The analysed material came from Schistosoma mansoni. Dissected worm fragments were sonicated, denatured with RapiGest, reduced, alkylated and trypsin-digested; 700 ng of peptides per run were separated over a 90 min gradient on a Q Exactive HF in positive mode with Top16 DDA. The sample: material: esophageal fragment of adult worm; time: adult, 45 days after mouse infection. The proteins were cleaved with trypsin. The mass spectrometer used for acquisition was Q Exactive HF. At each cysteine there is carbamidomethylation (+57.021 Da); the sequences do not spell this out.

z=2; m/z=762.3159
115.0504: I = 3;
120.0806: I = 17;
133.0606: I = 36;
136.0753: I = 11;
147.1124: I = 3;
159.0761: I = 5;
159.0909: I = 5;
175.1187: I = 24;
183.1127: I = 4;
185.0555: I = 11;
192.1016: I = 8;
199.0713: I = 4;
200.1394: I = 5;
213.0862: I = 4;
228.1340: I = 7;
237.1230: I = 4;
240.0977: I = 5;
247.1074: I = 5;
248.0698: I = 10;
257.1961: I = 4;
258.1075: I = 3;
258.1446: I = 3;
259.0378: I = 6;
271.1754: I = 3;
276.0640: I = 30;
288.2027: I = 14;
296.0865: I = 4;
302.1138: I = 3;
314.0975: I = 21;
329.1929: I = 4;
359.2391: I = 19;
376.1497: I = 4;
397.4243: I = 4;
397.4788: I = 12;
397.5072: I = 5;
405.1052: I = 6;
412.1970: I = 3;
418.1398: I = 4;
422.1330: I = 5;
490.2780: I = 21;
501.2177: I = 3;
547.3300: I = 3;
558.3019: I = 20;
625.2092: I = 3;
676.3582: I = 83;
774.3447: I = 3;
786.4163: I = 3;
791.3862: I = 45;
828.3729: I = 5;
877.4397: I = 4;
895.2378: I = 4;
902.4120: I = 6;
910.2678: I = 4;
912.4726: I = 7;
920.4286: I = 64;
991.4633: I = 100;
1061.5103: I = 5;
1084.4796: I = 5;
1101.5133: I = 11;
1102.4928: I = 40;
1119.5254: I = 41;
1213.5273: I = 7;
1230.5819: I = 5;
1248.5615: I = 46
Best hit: DCEQAEDWMAIR
Match probability: 99%
Error: -0.5 ppm; Intensity explained: 67%; Taxon: Schistosoma mansoni; Precursor neutral mass: 1522.617 Da; Residues whose order the peaks leave open: D1-C2
Explained peaks: imm W 159.0909 | y1 175.1187 | internal-EQ-18 240.0977 | a2 248.0698 | internal-EQ 258.1075 | y2-17 271.1754 | b2 276.0640 | y2 288.2027 | internal-DW 302.1138 | y3 359.2391 | b3 405.1052 | internal-CEQ 418.1398 | y4 490.2780 | y5 676.3582 | y6 791.3862 | y7-18 902.4120 | y7 920.4286 | y8 991.4633 | y9-18 1101.5133 | y9-17 1102.4928 | y9 1119.5254 | y10 1248.5615